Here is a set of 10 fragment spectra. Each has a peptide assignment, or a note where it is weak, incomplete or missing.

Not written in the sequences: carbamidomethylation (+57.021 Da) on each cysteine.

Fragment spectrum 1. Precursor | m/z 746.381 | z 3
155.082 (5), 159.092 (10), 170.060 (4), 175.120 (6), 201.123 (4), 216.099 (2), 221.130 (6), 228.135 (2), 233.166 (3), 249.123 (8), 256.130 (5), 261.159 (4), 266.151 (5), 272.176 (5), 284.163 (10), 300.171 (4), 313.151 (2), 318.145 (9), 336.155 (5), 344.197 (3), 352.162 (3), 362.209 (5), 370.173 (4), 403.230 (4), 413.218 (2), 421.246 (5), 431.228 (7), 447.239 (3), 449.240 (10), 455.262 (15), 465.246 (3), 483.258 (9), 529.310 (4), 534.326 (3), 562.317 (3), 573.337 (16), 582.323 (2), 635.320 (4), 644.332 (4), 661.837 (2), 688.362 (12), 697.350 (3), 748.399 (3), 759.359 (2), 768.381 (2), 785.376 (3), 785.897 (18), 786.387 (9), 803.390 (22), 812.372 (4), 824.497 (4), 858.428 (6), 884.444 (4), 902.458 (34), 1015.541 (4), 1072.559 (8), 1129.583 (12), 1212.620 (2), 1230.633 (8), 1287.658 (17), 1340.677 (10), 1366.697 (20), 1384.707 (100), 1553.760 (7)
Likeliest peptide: unidentified

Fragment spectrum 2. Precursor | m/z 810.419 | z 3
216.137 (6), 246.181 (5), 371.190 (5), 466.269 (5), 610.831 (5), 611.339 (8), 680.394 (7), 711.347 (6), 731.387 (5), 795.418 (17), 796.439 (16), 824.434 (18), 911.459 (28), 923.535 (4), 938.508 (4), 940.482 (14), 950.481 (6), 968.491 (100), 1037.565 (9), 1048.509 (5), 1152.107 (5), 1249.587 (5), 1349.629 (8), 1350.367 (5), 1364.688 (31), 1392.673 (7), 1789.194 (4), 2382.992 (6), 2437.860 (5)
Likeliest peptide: QNRPQSISGPPTENKDTLGYVK
ID confidence: 0.99
Interpreted peaks: 968.491 (b9), 1364.688 (y12), 911.459 (b8), 824.434 (b7), 795.418 (y7), 796.439 (a7), 1037.565 (y9), 680.394 (y6), 1392.673 (b13), 711.347 (b6), 950.481 (b9-H2O), 246.181 (y2), 466.269 (y4), 1048.509 (b10-NH3), 731.387 (y13++), 923.535 (y8)

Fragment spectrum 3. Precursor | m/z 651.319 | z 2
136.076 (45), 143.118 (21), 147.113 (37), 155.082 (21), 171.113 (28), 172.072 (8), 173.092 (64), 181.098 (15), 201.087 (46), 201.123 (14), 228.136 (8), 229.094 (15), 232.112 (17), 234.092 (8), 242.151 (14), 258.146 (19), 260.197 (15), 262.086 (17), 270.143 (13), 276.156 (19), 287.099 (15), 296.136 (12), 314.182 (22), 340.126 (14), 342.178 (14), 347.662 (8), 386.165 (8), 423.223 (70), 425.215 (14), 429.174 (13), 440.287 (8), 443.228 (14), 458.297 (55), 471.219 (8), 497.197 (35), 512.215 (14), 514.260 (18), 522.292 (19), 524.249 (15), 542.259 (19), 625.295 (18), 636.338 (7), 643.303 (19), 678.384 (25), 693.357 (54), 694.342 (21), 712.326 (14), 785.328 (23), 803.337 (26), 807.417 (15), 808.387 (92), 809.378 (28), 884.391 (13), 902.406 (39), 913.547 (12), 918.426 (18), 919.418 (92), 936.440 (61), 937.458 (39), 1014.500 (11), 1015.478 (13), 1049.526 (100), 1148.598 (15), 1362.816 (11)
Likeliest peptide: unidentified

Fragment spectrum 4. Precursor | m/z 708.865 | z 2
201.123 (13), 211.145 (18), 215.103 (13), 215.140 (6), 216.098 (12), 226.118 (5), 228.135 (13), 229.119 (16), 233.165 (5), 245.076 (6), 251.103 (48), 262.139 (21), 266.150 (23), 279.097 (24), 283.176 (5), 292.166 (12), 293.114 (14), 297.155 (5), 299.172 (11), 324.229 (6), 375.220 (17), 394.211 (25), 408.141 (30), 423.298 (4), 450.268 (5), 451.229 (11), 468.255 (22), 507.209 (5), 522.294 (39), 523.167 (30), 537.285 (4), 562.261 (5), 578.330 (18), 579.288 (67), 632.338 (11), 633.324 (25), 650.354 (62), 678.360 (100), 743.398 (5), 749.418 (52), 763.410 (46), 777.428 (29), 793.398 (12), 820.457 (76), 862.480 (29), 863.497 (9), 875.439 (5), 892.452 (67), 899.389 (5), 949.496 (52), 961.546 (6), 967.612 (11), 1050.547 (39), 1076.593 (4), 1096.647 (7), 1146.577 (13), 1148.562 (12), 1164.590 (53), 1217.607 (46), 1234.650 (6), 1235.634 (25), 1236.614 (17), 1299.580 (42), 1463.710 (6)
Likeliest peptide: unknown

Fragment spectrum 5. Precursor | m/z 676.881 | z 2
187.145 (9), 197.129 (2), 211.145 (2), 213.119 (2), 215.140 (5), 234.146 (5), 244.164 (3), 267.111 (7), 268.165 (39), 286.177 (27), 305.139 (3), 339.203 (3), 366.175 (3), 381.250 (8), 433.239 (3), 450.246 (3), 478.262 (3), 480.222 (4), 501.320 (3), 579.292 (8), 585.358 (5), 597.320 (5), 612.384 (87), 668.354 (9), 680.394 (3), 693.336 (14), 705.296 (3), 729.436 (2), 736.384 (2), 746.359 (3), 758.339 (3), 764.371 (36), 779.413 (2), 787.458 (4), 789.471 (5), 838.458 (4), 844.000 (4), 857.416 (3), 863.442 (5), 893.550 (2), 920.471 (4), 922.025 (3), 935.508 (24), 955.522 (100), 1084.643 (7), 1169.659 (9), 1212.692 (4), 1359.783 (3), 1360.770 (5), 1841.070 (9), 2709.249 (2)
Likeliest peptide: no reliable match

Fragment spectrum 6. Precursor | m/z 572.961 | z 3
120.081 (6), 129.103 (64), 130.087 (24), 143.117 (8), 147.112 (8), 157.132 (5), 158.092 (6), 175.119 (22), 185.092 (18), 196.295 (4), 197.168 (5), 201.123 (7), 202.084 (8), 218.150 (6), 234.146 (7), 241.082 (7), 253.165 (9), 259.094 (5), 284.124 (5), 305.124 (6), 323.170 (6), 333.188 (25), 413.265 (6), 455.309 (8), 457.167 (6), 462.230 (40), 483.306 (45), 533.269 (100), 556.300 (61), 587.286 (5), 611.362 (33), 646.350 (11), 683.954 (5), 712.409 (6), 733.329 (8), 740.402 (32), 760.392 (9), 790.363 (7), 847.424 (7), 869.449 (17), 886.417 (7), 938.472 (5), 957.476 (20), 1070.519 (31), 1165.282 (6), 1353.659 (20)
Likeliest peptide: no reliable match

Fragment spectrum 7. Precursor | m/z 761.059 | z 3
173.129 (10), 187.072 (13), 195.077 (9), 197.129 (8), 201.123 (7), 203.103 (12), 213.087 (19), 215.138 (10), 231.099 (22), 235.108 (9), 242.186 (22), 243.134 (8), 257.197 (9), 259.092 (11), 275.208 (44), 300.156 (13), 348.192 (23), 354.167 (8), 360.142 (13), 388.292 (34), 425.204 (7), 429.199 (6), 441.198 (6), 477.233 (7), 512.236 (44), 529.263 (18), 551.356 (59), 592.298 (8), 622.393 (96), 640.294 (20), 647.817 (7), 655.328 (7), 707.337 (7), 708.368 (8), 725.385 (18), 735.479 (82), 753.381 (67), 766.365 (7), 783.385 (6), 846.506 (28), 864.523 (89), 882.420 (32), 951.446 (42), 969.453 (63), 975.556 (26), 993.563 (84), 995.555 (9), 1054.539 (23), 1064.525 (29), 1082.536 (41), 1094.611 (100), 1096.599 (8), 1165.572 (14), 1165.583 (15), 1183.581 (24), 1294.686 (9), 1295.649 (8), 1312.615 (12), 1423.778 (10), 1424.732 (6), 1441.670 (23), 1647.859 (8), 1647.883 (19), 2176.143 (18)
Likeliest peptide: unassigned

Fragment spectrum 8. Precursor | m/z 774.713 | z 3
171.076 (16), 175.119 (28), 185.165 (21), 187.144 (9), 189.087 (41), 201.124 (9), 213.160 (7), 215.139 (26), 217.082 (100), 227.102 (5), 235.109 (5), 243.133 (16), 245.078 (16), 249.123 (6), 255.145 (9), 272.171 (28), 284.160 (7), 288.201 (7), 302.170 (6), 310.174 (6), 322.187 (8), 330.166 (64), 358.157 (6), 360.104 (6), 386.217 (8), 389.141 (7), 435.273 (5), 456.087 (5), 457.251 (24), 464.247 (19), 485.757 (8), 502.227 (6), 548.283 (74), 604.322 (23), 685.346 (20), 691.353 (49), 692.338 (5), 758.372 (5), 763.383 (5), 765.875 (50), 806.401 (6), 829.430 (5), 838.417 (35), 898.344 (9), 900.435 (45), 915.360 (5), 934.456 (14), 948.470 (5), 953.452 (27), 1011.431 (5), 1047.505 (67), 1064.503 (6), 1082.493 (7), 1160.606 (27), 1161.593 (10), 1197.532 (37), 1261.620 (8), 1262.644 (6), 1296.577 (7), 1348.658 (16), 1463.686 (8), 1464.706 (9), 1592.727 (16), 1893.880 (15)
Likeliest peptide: not identified

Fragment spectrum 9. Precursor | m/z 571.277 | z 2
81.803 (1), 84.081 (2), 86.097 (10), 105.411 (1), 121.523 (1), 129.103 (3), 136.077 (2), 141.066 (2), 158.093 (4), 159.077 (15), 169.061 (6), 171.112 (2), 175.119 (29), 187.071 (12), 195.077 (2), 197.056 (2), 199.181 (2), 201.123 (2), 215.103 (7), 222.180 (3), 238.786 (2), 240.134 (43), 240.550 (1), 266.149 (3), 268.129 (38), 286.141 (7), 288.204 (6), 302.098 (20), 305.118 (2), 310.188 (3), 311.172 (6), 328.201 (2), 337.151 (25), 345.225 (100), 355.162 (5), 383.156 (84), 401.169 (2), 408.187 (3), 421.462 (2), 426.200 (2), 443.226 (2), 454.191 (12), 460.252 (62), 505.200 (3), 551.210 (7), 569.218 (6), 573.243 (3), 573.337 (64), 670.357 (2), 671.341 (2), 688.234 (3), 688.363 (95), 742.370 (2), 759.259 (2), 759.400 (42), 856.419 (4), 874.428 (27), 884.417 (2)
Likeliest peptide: unidentified

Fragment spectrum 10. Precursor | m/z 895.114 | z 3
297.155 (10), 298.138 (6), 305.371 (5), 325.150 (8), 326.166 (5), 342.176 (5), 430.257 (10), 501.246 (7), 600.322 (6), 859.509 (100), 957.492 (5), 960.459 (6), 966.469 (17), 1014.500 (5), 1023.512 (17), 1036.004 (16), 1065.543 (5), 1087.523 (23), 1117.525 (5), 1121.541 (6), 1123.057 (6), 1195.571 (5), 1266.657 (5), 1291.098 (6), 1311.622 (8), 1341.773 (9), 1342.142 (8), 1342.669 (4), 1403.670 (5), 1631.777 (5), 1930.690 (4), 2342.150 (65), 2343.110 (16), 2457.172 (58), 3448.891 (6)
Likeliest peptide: unidentified

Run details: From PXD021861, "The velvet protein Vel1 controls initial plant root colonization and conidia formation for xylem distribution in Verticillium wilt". In terms of species, the sample is from Verticillium dahliae JR2. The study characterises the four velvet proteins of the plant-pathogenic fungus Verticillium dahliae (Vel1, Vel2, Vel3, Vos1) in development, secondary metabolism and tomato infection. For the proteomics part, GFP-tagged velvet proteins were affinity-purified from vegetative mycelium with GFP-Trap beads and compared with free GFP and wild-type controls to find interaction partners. enzyme=trypsin. Analysis was carried out on Q Exactive HF. Multiply charged fragments may be listed at their singly charged m/z, since the data were charge-deconvoluted.